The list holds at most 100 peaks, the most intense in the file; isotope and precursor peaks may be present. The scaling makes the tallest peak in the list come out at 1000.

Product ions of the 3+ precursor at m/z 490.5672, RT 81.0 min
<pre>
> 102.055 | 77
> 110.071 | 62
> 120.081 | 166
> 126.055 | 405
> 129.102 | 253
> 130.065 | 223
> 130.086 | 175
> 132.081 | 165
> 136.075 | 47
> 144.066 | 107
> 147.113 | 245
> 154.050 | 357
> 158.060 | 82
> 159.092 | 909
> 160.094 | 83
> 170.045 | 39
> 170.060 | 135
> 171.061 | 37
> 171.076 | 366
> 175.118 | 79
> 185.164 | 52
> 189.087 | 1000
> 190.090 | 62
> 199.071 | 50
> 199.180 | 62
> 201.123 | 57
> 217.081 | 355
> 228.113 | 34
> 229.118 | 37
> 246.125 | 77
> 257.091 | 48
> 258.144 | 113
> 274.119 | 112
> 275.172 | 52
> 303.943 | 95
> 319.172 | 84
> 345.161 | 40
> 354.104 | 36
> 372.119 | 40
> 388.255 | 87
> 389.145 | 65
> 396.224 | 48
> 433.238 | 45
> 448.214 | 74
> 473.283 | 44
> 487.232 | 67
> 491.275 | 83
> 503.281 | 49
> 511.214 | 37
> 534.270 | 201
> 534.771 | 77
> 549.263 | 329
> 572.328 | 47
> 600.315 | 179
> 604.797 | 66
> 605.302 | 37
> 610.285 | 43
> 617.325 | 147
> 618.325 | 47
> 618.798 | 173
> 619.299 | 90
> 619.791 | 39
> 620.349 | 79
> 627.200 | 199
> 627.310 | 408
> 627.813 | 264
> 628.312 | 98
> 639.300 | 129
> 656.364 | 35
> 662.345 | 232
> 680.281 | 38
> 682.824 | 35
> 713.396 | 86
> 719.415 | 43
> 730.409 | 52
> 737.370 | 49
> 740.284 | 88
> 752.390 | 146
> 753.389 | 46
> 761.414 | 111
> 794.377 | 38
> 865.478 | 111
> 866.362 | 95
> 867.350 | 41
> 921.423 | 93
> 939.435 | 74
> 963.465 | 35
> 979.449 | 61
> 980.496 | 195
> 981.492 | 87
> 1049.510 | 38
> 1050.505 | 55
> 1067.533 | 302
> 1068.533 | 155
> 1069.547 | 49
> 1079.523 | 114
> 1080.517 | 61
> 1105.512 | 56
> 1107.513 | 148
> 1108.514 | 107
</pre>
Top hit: SEWSDLLNDLQK with a sodium ion in place of a proton (+21.982 Da) (unlocalised)
Match confidence: 90%
Protein's organism: Mus musculus
Neutral mass: 1468.680 Da
Marked peaks: 102.055 (imm(E)), 129.102 (y1-H2O), 130.086 (y1-NH3), 147.113 (y1), 159.092 (imm(W)), 160.094 (imm(W) 13C), 189.087 (a2), 190.090 (a2 13C), 199.071 (b2-H2O), 201.123 (int DL-CO), 217.081 (b2), 229.118 (int DL), 246.125 (int WS-CO), 258.144 (y2-NH3), 274.119 (int WS), 275.172 (y2), 388.255 (y3), 503.281 (y4), 534.270 (y9++), 534.771 (y9++ 13C), 617.325 (y5), 618.325 (y5 13C), 618.798 (y10-NH3++), 619.299 (y10-NH3++ 13C), 627.200 (b5), 627.310 (y10++), 627.813 (y10++ 13C), 628.312 (y10++ 13C2), 682.824 (y11-H2O++), 730.409 (y6), 740.284 (b6), 980.496 (y8), 981.492 (y8 13C), 1050.505 (y9-NH3), 1067.533 (y9), 1068.533 (y9 13C)

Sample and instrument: Organism of origin: Mus musculus. The study examines brain proteome changes in a creatine transporter (Slc6a8) knockout mouse model of creatine transporter deficiency and the effect of intranasal dodecyl creatine ester treatment. Label-free proteomics was done on cortex, hippocampus, cerebellum, brain stem and muscle from wild-type, vehicle-treated knockout and treated knockout mice (8 per group). This run set holds vehicle-treated knockout and wild-type mice. The sample was digested using trypsin. Spectra were acquired by HCD fragmentation; the instrument was Q Exactive HF.